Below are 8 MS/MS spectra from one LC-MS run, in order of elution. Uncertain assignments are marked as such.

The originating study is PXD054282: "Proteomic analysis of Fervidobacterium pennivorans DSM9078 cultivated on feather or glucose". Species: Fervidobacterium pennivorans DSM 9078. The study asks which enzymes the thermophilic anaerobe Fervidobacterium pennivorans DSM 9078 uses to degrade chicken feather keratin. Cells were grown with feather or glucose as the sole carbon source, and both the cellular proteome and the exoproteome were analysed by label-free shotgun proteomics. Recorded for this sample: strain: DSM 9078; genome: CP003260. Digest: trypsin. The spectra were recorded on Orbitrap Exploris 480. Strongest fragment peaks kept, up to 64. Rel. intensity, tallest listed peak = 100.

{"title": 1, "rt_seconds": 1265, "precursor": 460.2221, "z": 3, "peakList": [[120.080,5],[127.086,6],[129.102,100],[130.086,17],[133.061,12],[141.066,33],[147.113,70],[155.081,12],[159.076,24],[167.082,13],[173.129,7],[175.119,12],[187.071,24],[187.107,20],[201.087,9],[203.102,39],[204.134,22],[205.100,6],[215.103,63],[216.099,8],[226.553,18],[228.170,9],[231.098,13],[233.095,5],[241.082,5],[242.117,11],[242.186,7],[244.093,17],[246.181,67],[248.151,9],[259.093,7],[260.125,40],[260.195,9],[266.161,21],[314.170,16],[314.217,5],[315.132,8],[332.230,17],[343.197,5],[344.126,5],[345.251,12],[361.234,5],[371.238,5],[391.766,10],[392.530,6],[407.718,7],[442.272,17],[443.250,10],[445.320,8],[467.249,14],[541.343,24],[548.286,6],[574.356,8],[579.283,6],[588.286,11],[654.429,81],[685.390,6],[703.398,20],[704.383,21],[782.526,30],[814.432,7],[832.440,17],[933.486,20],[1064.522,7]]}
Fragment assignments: 129.102 is y1-H2O, 147.113 is y1, 159.076 is a2, 187.071 is b2, 204.134 is y2, 703.398 is y6, 933.486 is y8, 187.107 is y2-NH3, 832.440 is y7, 130.086 is y1-NH3, 332.230 is y3, 467.249 is y8²⁺, 588.286 is y10-NH3²⁺, 315.132 is b3, 574.356 is y5, 407.718 is y7-H2O²⁺, 814.432 is y7-H2O, 1064.522 is y9, 685.390 is y6-H2O, 343.197 is y6-H2O²⁺, 314.217 is y3-H2O
Likeliest peptide: ADQMTEEELKGK
Posterior probability: 99%
Organism: Fervidobacterium pennivorans
Likely interfering peptide: HKLGLPVR (2+, m/z 460.30): 175.119 is y1, 266.161 is b2, 371.238 is y3, 541.343 is y5, 654.429 is y6, 782.526 is y7

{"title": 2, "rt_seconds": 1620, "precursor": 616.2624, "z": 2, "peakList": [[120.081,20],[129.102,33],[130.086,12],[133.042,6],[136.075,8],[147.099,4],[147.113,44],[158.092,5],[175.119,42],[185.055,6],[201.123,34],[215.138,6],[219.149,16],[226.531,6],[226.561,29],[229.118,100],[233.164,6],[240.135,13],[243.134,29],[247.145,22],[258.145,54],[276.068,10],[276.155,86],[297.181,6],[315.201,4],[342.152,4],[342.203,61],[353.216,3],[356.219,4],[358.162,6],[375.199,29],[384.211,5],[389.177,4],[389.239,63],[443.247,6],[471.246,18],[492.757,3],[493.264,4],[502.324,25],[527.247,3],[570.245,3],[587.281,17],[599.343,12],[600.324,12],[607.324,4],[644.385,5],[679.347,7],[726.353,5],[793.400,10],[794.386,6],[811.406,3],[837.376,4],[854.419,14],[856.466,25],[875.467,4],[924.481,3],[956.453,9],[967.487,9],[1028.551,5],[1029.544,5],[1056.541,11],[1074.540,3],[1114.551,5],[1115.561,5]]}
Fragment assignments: 175.119 is y1, 793.400 is y7, 276.068 is b2, 956.453 is y8, 136.075 is imm. Y, 679.347 is y6, 133.042 is a1, 158.092 is y1-NH3, 527.247 is y9-H2O²⁺
Likeliest peptide: C[+57.0215]DYNGNAYVR
Posterior probability: 90%
Organism: Fervidobacterium pennivorans

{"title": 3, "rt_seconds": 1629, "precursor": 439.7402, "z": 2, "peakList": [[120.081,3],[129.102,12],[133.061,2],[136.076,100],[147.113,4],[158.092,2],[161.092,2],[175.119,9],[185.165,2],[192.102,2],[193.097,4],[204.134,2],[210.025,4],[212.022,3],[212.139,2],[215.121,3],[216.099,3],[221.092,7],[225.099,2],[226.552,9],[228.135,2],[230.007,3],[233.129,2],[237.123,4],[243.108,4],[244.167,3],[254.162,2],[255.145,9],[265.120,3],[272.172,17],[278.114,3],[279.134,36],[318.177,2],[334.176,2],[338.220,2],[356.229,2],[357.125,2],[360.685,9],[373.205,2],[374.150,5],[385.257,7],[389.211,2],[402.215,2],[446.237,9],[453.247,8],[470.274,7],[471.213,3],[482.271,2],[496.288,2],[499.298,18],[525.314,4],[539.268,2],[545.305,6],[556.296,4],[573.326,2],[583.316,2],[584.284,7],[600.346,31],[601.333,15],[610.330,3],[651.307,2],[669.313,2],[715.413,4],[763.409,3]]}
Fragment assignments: 136.076 is imm. Y, 129.102 is y1-H2O, 446.237 is y5, 221.092 is b2, 545.305 is y6, 715.413 is y8, 243.108 is int. GAN, 193.097 is a2, 147.113 is y1, 204.134 is y2, 318.177 is y3, 228.135 is int. VGA, 389.211 is y4, 334.176 is b3
Likeliest peptide: YGLVGANGK
Posterior probability: 99%
Organism: Fervidobacterium pennivorans
Likely interfering peptide: GGYTNLPR (2+, m/z 439.23): 175.119 is y1, 272.172 is y2, 278.114 is b3, 385.257 is y3, 499.298 is y4, 600.346 is y5, 763.409 is y6

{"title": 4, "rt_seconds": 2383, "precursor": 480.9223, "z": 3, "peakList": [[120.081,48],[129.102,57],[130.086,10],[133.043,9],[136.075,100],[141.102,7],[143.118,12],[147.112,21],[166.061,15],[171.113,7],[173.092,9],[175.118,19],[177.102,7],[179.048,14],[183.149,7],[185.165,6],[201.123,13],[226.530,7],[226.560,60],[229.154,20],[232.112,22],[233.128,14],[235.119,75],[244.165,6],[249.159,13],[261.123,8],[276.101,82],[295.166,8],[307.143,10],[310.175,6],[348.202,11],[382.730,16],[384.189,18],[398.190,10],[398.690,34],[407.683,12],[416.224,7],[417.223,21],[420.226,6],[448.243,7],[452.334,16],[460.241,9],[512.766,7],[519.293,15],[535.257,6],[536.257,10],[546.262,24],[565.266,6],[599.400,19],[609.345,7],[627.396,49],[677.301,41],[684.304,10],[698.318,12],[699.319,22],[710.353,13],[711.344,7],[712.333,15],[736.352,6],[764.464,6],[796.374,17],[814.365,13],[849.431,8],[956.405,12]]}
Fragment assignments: 627.396 is b5, 120.081 is imm. F, 677.301 is y6, 546.262 is y5, 417.223 is y4, 599.400 is a5, 175.118 is y1, 382.730 is b6²⁺, 814.365 is y7, 407.683 is y7²⁺, 512.766 is b8²⁺
Likeliest peptide: RIPIFHMEAGNR
Posterior probability: 90%
Organism: Fervidobacterium pennivorans

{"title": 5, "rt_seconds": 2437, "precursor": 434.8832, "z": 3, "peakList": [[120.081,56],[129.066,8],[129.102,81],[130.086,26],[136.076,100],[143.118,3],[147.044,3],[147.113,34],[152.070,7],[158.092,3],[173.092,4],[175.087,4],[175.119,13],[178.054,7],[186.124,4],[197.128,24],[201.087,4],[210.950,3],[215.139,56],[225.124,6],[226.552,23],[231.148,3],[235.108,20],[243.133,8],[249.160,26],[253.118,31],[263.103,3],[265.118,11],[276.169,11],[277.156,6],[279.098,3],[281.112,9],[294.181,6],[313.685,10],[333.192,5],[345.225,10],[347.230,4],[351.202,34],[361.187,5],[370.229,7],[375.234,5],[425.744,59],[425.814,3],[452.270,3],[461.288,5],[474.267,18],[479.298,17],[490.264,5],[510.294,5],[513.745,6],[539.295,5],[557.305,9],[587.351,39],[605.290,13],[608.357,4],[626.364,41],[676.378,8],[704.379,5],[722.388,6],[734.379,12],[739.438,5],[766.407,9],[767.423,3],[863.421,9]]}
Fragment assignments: 136.076 is imm. Y, 129.102 is y1-H2O, 147.113 is y1, 130.086 is y1-NH3, 249.160 is a2, 734.379 is y6, 863.421 is y7, 513.745 is y8²⁺, 277.156 is b2, 510.294 is y4, 347.230 is y3
Likeliest peptide: YLYESHYSLK
Posterior probability: 99%
Organism: Fervidobacterium pennivorans

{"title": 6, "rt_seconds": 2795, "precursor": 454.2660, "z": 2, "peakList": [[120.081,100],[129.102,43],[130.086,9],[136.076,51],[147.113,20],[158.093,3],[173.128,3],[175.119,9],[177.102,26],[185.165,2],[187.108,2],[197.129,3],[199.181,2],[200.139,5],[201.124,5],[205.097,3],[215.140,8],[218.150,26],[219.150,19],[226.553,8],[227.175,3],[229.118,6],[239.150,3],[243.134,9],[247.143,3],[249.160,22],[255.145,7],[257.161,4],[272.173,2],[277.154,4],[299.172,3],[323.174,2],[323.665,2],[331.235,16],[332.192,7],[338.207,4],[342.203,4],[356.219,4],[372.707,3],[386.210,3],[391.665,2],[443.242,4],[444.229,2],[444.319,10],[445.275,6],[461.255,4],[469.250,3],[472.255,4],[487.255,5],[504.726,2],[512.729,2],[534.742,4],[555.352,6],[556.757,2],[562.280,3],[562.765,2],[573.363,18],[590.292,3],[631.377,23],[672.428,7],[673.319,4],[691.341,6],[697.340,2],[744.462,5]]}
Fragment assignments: 136.076 is imm. Y, 129.102 is y1-H2O, 631.377 is y6, 249.160 is a2, 147.113 is y1, 130.086 is y1-NH3, 332.192 is y3, 445.275 is y4, 744.462 is y7, 277.154 is b2, 257.161 is y2-H2O, 299.172 is int. LGQ
Likeliest peptide: YLSVLGQK
Posterior probability: 98%
Organism: Fervidobacterium pennivorans
Likely interfering peptide: GFKQETVEILAK (3+, m/z 454.92): 205.097 is b2, 218.150 is y2, 331.235 is y3, 444.319 is y4, 573.363 is y5, 590.292 is b5, 672.428 is y6, 691.341 is b6

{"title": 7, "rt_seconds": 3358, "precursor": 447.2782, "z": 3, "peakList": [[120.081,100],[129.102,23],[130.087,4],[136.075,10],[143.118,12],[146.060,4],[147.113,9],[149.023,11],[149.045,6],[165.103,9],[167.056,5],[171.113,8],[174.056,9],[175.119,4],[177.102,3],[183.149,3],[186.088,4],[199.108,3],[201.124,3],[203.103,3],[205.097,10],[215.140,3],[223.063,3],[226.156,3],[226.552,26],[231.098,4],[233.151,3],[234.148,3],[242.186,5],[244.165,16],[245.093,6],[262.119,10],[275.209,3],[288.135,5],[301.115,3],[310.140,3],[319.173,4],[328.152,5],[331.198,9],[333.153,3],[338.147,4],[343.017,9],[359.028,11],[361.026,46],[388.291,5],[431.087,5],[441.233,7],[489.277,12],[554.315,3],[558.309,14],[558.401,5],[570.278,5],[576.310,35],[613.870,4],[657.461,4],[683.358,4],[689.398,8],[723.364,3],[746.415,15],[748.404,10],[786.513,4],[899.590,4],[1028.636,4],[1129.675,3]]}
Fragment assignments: 129.102 is y1-H2O, 147.113 is y1, 441.233 is b4, 558.401 is y5, 388.291 is y3, 899.590 is y8, 613.870 is y11²⁺, 786.513 is y7, 130.087 is y1-NH3, 657.461 is y6, 683.358 is b6, 1028.636 is y9, 275.209 is y2, 183.149 is a2, 554.315 is b5, 1129.675 is y10
Likeliest peptide: IPTEIEVGIIKK
Posterior probability: 90%
Organism: Fervidobacterium pennivorans

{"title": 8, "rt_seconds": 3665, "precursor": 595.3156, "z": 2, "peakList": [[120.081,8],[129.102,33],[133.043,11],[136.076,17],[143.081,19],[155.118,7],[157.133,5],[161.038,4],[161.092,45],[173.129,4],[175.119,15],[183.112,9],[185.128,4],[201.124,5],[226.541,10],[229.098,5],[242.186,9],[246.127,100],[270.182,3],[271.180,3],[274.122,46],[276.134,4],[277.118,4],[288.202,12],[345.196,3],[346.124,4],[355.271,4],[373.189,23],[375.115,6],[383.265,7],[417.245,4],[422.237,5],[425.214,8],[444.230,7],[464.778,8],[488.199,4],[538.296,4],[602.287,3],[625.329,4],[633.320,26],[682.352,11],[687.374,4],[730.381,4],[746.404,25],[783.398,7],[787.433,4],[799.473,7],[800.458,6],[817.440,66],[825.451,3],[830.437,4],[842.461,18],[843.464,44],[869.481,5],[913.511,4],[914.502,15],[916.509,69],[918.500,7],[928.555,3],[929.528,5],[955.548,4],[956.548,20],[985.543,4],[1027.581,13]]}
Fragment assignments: 246.127 is a2, 916.509 is y8, 817.440 is y7, 274.122 is b2, 633.320 is y5, 746.404 is y6, 373.189 is b3, 175.119 is y1, 288.202 is y2, 133.043 is a1, 183.112 is int. IS-H2O, 444.230 is b4, 157.133 is int. AI-CO, 201.124 is int. IS, 185.128 is int. AI, 417.245 is y3, 173.129 is int. IS-CO, 346.124 is int. SEE, 345.196 is a3
Likeliest peptide: C[+57.0215]LVAISEEIR
Posterior probability: 50%
Could also be: C[+57.0215]LVALSEEIR 50%
These differ only by I and L, which have the same mass.